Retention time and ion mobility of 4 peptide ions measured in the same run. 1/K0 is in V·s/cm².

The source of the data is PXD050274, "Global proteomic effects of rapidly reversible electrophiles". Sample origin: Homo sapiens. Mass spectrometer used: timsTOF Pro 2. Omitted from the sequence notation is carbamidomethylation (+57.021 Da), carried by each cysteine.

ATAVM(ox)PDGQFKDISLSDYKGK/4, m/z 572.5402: 28.8 min, 1/K0 0.854
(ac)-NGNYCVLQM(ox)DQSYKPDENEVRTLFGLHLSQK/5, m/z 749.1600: 36.6 min, 1/K0 0.937
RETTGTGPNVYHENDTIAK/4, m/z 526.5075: 18.9 min, 1/K0 0.844
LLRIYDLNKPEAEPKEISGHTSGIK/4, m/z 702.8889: 27.3 min, 1/K0 0.967